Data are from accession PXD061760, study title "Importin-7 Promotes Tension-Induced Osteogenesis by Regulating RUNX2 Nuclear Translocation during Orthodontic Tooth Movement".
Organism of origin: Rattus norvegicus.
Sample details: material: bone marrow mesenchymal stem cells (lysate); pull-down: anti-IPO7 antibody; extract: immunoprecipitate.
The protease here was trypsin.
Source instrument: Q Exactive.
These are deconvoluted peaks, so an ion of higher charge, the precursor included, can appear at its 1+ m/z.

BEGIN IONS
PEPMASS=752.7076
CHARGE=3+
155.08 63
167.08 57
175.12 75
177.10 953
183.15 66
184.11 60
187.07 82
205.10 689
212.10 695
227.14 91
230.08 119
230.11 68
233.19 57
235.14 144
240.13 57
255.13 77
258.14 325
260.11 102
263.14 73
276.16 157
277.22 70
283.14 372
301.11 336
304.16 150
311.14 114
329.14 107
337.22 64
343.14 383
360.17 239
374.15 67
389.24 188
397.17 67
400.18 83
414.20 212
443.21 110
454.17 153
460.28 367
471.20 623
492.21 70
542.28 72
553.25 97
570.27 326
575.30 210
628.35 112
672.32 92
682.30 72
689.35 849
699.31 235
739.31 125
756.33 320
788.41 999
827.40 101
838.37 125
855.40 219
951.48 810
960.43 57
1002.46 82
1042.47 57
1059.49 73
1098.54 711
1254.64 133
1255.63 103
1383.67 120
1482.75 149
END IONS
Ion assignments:
276.16 y2
389.24 y3
460.28 y4
575.30 y5
689.35 y6
788.41 y7
951.48 y8
1098.54 y9
1254.64 y11
1383.67 y12
1482.75 y13
205.10 b2
304.16 b3
1002.46 b9
1059.49 b10
258.14 y2-18
672.32 y6-17
1042.47 b10-17
177.10 a2
184.11 internal-PN-28
187.07 internal-EG
212.10 internal-PN
230.08 internal-ND
235.14 internal-YV-28
260.11 internal-MQ
263.14 internal-YV
283.14 internal-FY-28
301.11 internal-NDA
311.14 internal-FY
329.14 internal-VND
343.14 internal-PNM
374.15 internal-NMQ
400.18 internal-VNDA
414.20 internal-QVEG
471.20 internal-PNMQ
492.21 internal-YVND
570.27 internal-PNMQV
699.31 internal-PNMQVE
ID: GFVPNMQVEGVFYVNDALEK
Confidence: firm, 99%
Modifications: none
Chemical formula: C103H154N24O31S
Precursor mass error: +3.4 ppm
Intensity explained: 81%
Cleavages seen: 14 of 19
Protein's organism: Rattus norvegicus
Precursor neutral mass: 2255.101 Da
Order not fixed by the main ion series: G1-F2, P4-Q7, E19-K20